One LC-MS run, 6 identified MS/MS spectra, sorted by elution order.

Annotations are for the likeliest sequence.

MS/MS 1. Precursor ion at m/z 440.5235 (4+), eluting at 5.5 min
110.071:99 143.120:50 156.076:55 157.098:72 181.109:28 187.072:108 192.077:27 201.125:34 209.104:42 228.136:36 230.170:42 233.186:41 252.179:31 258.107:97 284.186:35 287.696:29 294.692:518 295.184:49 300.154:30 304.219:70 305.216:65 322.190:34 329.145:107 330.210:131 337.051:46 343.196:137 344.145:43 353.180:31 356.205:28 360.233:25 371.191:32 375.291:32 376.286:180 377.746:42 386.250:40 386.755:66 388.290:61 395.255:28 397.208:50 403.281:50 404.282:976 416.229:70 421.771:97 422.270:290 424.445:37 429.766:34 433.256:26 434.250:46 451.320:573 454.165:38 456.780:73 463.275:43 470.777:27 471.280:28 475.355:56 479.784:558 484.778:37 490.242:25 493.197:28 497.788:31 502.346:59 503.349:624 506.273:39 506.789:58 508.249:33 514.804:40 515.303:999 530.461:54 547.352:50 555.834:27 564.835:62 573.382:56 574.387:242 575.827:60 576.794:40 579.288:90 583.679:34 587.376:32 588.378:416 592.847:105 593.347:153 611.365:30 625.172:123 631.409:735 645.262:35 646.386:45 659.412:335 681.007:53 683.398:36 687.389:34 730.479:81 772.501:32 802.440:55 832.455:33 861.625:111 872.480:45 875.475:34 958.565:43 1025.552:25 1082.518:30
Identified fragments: {"immonium H": 110.071, "y2++": 294.692, "whole tag": 305.216, "y3++": 330.210, "y4++": 386.755, "y1": 451.320, "y2": 588.378, "y3": 659.412, "y4": 772.501}
Best match: [TMTpro]-ALGSLPSGLAHK[TMTpro]
Estimated confidence: good

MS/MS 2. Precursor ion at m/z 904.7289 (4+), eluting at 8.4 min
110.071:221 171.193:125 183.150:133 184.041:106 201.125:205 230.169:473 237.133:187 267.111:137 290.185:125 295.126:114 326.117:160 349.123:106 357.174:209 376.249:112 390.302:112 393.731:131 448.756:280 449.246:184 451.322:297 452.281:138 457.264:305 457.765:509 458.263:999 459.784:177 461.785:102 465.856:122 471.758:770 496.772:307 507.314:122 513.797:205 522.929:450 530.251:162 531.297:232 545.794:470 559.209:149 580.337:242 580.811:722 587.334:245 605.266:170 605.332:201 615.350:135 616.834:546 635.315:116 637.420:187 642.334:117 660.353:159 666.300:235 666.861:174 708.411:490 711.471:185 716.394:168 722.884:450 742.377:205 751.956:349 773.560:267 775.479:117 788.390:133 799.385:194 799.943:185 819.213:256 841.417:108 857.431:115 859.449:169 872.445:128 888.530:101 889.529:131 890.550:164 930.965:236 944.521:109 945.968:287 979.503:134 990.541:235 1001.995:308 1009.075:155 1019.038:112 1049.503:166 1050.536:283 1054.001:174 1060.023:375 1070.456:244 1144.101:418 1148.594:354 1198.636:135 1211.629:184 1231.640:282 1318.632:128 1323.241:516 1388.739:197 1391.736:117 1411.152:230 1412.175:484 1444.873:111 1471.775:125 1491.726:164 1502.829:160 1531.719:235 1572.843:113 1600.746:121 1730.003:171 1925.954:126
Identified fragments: {"immonium H": 110.071, "y1": 451.322, "b6++": 471.758, "b2": 580.337, "b8++": 580.811, "y3": 637.420, "b4": 708.411, "b11++": 722.884, "y5": 888.530, "b9": 1231.640, "y9": 1388.739}
Best match: [TMTpro]-QFAGPHFAAVNSNNEIIITDFHNHSVK[TMTpro]
Estimated confidence: good

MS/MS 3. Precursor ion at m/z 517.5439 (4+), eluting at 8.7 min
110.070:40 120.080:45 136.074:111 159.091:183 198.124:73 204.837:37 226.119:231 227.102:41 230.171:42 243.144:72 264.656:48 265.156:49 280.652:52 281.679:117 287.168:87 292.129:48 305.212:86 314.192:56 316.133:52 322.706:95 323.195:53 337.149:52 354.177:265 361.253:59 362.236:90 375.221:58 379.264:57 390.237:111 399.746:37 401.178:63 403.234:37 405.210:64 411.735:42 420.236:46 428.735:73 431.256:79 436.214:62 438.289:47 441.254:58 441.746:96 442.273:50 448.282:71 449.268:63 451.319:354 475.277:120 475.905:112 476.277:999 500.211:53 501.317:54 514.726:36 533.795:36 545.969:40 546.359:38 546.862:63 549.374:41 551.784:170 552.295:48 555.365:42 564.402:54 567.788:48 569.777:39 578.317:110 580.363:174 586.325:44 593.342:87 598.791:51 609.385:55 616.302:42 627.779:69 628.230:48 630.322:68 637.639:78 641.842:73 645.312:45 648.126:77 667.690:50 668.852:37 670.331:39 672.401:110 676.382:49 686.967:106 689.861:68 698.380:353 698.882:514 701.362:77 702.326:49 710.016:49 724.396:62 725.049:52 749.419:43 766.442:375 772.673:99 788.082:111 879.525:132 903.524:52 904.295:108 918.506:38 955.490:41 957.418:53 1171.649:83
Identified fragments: {"immonium Y": 136.074, "immonium W": 159.091, "y2-H2O++": 281.679, "whole tag": 305.212, "int. PQQ": 354.177, "b1": 362.236, "int. QYL": 405.210, "a2": 448.282, "y1": 451.319, "b2": 476.277, "y2": 580.363, "int. PQQYL": 630.322, "b4": 672.401, "y8++": 698.380, "y8++ iso1": 698.882, "y3-NH3": 749.419, "y3": 766.442, "y4": 879.525}
Best match: [TMTpro]-GNPVPQQYLWEK[TMTpro]
Estimated confidence: firm

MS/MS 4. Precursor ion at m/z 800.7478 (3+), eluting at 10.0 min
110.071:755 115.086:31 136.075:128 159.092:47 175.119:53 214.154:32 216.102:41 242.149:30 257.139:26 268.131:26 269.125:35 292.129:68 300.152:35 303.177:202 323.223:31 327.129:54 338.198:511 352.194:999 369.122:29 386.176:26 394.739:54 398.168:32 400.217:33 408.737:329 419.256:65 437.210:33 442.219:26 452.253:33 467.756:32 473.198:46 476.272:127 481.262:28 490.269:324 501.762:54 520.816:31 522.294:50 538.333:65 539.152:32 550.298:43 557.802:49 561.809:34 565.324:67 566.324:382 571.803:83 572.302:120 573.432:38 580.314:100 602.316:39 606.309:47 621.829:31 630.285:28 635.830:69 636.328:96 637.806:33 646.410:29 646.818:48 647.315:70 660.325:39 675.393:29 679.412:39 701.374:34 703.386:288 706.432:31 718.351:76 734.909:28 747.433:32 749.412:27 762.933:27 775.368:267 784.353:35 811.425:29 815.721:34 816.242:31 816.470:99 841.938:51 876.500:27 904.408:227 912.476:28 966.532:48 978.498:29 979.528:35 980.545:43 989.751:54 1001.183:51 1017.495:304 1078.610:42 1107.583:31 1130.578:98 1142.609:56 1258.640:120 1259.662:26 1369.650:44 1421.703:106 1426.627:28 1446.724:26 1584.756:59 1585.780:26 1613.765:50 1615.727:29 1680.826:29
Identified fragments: {"immonium H": 110.071, "immonium Y": 136.075, "y1": 175.119, "int. QL-CO": 214.154, "int. QL": 242.149, "int. YQ": 292.129, "y2": 303.177, "b3++": 352.194, "b4-NH3++": 400.217, "b4++": 408.737, "b1": 419.256, "int. SQEQ": 473.198, "b5-H2O++": 481.262, "b5++": 490.269, "a2": 538.333, "b2": 566.324, "b6++": 571.803, "y5-NH3": 630.285, "b7++": 635.830, "b7++ iso1": 636.328, "y5": 647.315, "a3": 675.393, "b3": 703.386, "y6": 718.351, "y7": 775.368, "b4": 816.470, "b11++": 841.938, "y8": 904.408, "b13-NH3++": 912.476, "b5": 979.528, "y9": 1017.495, "y10": 1130.578, "b6": 1142.609, "y11": 1258.640, "y12": 1421.703, "y13": 1584.756, "y14-NH3": 1680.826}
Best match: [TMTpro]-NFHIYYQLLEGASQEQR
Estimated confidence: firm

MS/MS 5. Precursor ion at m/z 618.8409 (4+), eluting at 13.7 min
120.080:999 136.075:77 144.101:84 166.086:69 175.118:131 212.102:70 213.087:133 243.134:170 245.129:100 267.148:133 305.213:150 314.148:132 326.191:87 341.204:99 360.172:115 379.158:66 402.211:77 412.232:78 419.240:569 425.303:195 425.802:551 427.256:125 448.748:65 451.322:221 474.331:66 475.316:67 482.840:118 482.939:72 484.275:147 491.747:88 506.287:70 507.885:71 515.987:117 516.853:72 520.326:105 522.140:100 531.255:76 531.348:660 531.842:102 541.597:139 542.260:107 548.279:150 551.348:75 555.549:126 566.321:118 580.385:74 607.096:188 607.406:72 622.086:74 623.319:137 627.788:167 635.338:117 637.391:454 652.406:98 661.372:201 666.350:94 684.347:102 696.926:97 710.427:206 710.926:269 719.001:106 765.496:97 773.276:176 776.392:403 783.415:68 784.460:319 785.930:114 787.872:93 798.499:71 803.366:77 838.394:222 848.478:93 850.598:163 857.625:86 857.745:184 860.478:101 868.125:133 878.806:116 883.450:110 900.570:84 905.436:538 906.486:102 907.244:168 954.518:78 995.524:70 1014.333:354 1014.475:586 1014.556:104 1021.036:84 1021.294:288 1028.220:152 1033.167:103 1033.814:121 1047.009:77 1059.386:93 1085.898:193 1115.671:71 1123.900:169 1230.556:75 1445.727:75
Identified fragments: {"immonium F": 120.080, "y1": 175.118, "whole tag": 305.213, "y3-NH3": 402.211, "y3": 419.240, "b2++": 425.802, "b3++": 474.331, "y4-NH3": 531.255, "b4++": 531.348, "y4": 548.279, "b6++": 637.391, "y5": 661.372, "b7++": 710.926, "y6": 776.392, "b8++": 784.460, "y13-NH3++": 803.366, "b2": 850.598, "y7": 905.436, "b10++": 906.486, "b11-NH3++": 954.518}
Best match: [TMTpro]-K[TMTpro]IPNPDFFEDLEPFR
Estimated confidence: firm

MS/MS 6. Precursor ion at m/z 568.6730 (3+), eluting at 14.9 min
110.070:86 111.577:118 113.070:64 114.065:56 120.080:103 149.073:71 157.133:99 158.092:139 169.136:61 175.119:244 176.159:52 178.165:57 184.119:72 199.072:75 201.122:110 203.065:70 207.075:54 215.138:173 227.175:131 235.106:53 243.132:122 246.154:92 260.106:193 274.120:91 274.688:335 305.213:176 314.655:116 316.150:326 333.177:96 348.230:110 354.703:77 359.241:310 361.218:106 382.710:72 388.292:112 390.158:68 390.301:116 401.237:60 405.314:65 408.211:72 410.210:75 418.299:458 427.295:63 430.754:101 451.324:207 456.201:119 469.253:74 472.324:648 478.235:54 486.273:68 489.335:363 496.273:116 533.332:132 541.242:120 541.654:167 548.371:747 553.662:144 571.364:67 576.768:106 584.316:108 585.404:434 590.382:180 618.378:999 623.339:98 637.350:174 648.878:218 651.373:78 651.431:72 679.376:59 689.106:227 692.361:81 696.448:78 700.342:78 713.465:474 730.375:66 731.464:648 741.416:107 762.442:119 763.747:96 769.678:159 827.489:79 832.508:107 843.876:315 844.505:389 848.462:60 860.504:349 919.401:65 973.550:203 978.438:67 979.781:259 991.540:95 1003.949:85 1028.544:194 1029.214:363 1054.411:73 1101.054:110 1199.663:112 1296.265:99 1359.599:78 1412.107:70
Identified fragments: {"y1-NH3": 158.092, "y1": 175.119, "y2": 246.154, "whole tag": 305.213, "y3": 359.241, "a1": 390.301, "b1": 418.299, "y4": 472.324, "int. MQLL": 486.273, "b2": 489.335, "y5": 585.404, "a3": 590.382, "b3": 618.378, "y6-NH3": 696.448, "y6": 713.465, "b4": 731.464, "y7-NH3": 827.489, "a5": 832.508, "y7": 844.505, "b5": 860.504, "y8": 973.550, "b6": 991.540}
Best match: [TMTpro]-IAELEMQLLLAR
Estimated confidence: firm

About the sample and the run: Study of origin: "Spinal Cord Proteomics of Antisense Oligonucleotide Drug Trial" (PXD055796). The sample is from Homo sapiens. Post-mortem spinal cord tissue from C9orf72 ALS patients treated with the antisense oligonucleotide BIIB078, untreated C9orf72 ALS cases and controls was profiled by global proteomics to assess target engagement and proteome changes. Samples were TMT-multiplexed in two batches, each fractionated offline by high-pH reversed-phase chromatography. Sample conditions: run type: fraction series; material: spinal cord tissue; extract: high-pH reversed-phase peptide fraction; fraction: 05. Enzyme: trypsin. The measurements used Orbitrap Astral as the mass spectrometer and HCD for fragmentation.